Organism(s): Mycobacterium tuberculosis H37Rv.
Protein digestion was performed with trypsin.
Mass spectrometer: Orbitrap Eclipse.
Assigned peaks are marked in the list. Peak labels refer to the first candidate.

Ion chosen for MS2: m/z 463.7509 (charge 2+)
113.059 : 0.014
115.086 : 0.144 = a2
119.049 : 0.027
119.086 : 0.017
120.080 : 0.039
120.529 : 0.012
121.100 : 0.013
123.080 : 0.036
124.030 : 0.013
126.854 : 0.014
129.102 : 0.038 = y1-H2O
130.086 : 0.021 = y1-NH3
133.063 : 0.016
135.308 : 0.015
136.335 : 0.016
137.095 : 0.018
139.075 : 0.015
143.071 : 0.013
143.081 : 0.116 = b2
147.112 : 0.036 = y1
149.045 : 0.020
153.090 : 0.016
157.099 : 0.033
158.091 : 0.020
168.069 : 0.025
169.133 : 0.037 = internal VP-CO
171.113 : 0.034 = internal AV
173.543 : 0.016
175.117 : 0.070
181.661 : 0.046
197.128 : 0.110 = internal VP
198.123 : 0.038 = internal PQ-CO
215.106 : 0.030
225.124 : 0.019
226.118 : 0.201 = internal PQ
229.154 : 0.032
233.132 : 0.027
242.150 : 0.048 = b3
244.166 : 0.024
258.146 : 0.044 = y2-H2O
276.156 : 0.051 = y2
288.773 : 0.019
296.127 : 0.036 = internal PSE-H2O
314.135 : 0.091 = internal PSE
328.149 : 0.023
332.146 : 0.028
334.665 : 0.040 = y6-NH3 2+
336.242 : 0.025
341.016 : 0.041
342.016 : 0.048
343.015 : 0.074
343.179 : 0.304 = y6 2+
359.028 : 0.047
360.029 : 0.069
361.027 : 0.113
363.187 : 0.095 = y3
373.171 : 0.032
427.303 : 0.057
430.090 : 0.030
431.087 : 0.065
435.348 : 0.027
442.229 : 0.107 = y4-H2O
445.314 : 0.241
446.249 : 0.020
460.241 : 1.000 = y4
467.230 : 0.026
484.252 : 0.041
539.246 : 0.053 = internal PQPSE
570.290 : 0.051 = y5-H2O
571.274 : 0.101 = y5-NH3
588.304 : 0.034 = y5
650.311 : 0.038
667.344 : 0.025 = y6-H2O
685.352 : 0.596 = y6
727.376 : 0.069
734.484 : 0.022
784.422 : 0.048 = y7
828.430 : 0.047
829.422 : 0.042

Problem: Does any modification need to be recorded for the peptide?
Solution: No reportable modification.

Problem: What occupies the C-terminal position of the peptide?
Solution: K (lysine).

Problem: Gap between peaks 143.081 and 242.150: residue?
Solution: Observed 99.069, residue mass 99.068, matched to valine (V).

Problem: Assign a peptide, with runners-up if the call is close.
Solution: AAVPQPSEK (0.99)